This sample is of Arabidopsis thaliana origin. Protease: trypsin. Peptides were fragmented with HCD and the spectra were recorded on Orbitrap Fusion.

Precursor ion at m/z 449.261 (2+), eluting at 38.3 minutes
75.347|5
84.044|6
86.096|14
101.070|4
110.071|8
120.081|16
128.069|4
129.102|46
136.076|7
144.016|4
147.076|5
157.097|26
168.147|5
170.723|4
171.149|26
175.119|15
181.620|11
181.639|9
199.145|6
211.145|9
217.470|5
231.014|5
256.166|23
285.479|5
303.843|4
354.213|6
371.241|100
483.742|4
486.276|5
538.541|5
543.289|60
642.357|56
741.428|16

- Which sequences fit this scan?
  GVVVGDPVR
P(correct): 0.99

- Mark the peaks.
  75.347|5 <n/a>
84.044|6 <n/a>
86.096|14 <n/a>
101.070|4 <n/a>
110.071|8 <n/a>
120.081|16 <n/a>
128.069|4 <n/a>
129.102|46 <a2>
136.076|7 <n/a>
144.016|4 <n/a>
147.076|5 <n/a>
157.097|26 <b2>
168.147|5 <n/a>
170.723|4 <n/a>
171.149|26 <int. VV-CO>
175.119|15 <y1>
181.620|11 <n/a>
181.639|9 <n/a>
199.145|6 <int. VV>
211.145|9 <n/a>
217.470|5 <n/a>
231.014|5 <n/a>
256.166|23 <b3>
285.479|5 <n/a>
303.843|4 <n/a>
354.213|6 <y3-NH3>
371.241|100 <y3>
483.742|4 <n/a>
486.276|5 <n/a>
538.541|5 <n/a>
543.289|60 <y5>
642.357|56 <y6>
741.428|16 <y7>

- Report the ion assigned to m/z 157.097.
  For m/z 157.097, the assignment is b2: the first 2 residues (GV), charge 1+.

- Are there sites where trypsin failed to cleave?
  No missed cleavages.